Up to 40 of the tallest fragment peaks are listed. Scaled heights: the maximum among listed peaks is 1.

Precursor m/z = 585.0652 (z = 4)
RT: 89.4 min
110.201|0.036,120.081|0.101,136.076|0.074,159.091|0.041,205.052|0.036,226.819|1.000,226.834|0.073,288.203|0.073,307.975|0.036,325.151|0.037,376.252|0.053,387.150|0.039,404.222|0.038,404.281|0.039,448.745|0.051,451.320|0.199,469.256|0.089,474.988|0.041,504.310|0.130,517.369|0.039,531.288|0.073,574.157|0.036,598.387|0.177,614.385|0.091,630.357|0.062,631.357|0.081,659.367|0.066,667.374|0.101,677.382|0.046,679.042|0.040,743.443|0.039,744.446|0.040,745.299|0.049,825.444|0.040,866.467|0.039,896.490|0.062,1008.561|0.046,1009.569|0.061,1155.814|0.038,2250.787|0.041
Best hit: [+304.2071]-AQYAQAADEAMATLFK[+304.2071]
Match confidence: 90%
Mods: a TMTpro tag on the N-terminus and a TMTpro tag on K16
Calculated monoisotopic mass: 2336.2332 Da
Share of listed intensity explained: 26%
Cleavages seen: 6 of 15
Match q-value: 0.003
From protein: Mannose-6-phosphate isomerase (manA, Q6MJ64)
Organism: Bdellovibrio bacteriovorus
Neutral mass: 2336.232 Da
Peak identities:
451.320	y1+
598.387	y2+
376.252	b1+
504.310	b2+
667.374	b3+
866.467	b5+
387.150	AADE internal
120.081	imm. F
136.076	imm. Y
Likely interfering peptide: [+304.2071]-EVGSFALLVAGDLR, charge 3, m/z 584.34; its peaks: y2+ 288.203, y5+ 531.288, y6+ 630.357, b4+ 677.382, y7+ 743.443

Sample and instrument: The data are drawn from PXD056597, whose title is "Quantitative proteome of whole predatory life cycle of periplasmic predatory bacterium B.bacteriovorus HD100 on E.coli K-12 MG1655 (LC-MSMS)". organism=Bdellovibrio bacteriovorus HD100. The sample: strain: HD100 and K-12 MG1655; material: cell pellet; genotype: wild type; medium: Ca/HEPES buffer. The digesting enzyme was trypsin. Data were collected on Orbitrap Fusion Lumos.